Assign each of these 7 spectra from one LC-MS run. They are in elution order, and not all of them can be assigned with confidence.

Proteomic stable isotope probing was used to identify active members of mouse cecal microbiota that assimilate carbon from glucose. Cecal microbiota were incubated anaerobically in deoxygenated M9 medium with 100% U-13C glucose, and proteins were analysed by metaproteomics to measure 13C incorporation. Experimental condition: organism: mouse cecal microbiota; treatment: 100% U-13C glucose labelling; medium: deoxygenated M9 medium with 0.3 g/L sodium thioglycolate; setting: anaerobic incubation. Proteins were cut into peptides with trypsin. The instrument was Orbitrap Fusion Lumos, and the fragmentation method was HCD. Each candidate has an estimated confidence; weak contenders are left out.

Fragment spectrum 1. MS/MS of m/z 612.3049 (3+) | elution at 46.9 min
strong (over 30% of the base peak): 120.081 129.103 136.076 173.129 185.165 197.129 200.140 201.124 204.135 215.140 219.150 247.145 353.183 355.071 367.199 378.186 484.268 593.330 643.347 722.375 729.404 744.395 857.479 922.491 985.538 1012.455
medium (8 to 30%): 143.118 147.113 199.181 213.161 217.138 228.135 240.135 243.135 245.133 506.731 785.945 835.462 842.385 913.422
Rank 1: MTHISTGGGASLEFLEGK, probability 90%
Observed mass: 1833.893 Da | Residues the ladder does not order: M1-G9, F14-E16
Annotated peaks: {"y(1)": 147.113, "y(2)": 204.135, "y(5)": 593.330, "y(6)": 722.375, "y(7)": 835.462, "y(8)": 922.491, "b(9)": 842.385, "b(10)": 913.422, "y(1)-H2O": 129.103, "F immonium": 120.081}

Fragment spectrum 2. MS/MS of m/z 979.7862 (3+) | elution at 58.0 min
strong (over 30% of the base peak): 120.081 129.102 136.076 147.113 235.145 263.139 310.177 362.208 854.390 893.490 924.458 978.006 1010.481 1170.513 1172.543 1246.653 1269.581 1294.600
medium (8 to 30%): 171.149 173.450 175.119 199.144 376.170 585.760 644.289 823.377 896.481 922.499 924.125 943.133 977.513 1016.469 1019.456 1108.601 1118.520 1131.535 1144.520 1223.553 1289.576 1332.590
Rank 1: YVVMSAPSKDDTPMFVC(cam)GVNQDSYVK, probability 60%
Observed mass: 2936.337 Da
Annotated peaks: {"y(1)": 147.113, "b(2)": 263.139, "b(3)": 362.208, "b(12)": 1294.600, "y(1)-H2O": 129.102, "y(21)-H2O^2": 1170.513, "a(2)": 235.145, "int PMF": 376.170, "int PSKDDT": 644.289, "F immonium": 120.081, "Y immonium": 136.076}

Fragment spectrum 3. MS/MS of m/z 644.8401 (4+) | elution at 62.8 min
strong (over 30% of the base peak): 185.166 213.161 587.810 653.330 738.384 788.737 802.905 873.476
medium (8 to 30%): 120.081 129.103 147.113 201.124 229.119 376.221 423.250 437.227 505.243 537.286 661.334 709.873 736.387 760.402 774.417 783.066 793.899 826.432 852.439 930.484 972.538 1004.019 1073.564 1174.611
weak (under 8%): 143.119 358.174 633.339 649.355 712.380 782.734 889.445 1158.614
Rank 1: VLNDKFGVVEGLMTTVHSTTATQK, probability 99%
Observed mass: 2575.331 Da | Residues the ladder does not order: N3-D4, T15-V16, T19-A21, T22-Q23
Annotated peaks: {"y(1)": 147.113, "y(3)": 376.221, "y(6)": 649.355, "y(7)": 736.387, "y(8)^2": 437.227, "y(10)": 1073.564, "y(10)^2": 537.286, "y(11)": 1174.611, "y(11)^2": 587.810, "y(12)^2": 653.330, "y(13)^2": 709.873, "y(14)^2": 738.384, "y(15)^2": 802.905, "y(18)^2": 930.484, "y(19)^2": 1004.019, "y(20)^3": 712.380, "y(22)^3": 788.737, "y(23)^3": 826.432, "b(2)": 213.161, "b(7)": 774.417, "b(11)": 1158.614, "y(1)-H2O": 129.103, "y(15)-H2O^2": 793.899, "a(2)": 185.166, "int TV": 201.124, "int VE": 229.119, "int NDK": 358.174, "int NDKF": 505.243, "F immonium": 120.081}

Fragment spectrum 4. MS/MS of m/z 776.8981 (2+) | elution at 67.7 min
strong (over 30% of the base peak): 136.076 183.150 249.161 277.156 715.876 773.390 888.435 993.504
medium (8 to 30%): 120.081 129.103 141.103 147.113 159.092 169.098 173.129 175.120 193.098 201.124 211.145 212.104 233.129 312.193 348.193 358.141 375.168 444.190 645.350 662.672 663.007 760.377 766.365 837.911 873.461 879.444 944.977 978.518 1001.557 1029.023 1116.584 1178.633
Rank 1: NPYSIVLFDEVEK, probability 95%
Observed mass: 1551.782 Da | Residues the ladder does not order: N1-P2, S4-I5, F8-E12
Annotated peaks: {"y(1)": 147.113, "y(6)": 766.365, "y(7)": 879.444, "y(8)": 978.518, "y(10)": 1178.633, "b(2)": 212.104, "b(3)": 375.168, "y(1)-H2O": 129.103, "b(3)-NH3": 358.141, "b(4)-H2O": 444.190, "F immonium": 120.081, "Y immonium": 136.076}

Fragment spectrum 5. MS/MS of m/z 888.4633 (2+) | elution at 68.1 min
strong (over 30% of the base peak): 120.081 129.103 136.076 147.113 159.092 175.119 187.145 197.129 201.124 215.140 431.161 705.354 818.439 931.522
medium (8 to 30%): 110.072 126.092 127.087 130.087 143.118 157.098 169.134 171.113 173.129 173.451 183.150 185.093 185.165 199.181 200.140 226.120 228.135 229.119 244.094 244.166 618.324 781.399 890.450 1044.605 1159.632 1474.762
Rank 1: TISPSMDILISSNLER, probability 99%
Observed mass: 1774.912 Da | Residues the ladder does not order: T1-I2, P4-M6, S12-E15
Annotated peaks: {"y(1)": 175.119, "y(5)": 618.324, "y(6)": 705.354, "y(7)": 818.439, "y(8)": 931.522, "y(9)": 1044.605, "y(10)": 1159.632, "y(13)": 1474.762, "y(14)^2": 781.399, "b(2)": 215.140, "b(2)-H2O": 197.129, "a(2)": 187.145, "int PSMD": 431.161}

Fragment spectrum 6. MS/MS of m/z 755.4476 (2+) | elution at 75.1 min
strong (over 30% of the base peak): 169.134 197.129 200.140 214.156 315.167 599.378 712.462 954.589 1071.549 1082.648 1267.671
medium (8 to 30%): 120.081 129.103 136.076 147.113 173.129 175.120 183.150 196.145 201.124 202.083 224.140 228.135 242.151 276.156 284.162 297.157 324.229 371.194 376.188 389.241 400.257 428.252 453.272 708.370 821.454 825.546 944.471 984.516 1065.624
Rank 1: ISNIQEILPILEK, probability 99%
Observed mass: 1508.881 Da | Residues the ladder does not order: I1-S2, P9-I10
Annotated peaks: {"y(1)": 147.113, "y(2)": 276.156, "y(3)": 389.241, "y(5)": 599.378, "y(6)": 712.462, "y(7)": 825.546, "y(8)": 954.589, "y(9)": 1082.648, "b(2)": 201.124, "b(3)": 315.167, "b(4)": 428.252, "y(1)-H2O": 129.103, "y(9)-NH3": 1065.624, "b(3)-H2O": 297.157, "a(2)": 173.129, "a(4)": 400.257, "int NI-CO": 200.140, "int SN": 202.083, "int NI": 228.135, "int ILP": 324.229, "int IQE": 371.194, "int EILP": 453.272}
Apparently also in the isolation window: QLPVSYLFSEVAR (2+, m/z 754.91): y(1) 175.120, b(2) 242.151, y(6) 708.370, y(7) 821.454, y(8) 984.516, y(9) 1071.549, y(11) 1267.671

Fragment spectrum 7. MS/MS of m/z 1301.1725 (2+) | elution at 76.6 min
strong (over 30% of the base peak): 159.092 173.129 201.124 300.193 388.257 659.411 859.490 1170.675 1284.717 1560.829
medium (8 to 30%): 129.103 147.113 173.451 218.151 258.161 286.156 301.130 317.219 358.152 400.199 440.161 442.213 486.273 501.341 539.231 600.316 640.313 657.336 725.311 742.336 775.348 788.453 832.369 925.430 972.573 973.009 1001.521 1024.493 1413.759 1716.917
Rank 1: TVVWNGPMGVFENPTLAEGTIAVAK, probability 99%
Observed mass: 2600.330 Da | Residues the ladder does not order: T1-V2, P7-M8, G9-V10, P14-T15, G19-T20
Annotated peaks: {"y(1)": 147.113, "y(2)": 218.151, "y(3)": 317.219, "y(4)": 388.257, "y(5)": 501.341, "y(7)": 659.411, "y(8)": 788.453, "y(9)": 859.490, "y(10)": 972.573, "y(12)": 1170.675, "y(13)": 1284.717, "y(14)": 1413.759, "y(15)": 1560.829, "y(17)": 1716.917, "y(19)^2": 973.009, "y(20)^2": 1001.521, "b(2)": 201.124, "b(3)": 300.193, "b(4)": 486.273, "b(5)": 600.316, "b(6)": 657.336, "y(1)-H2O": 129.103, "b(6)-NH3": 640.313, "b(9)-NH3": 925.430, "b(10)-NH3": 1024.493, "a(2)": 173.129, "int VW-CO": 258.161, "int VW": 286.156, "int WN": 301.130, "int WNG": 358.152, "int VWN": 400.199, "W immonium": 159.092}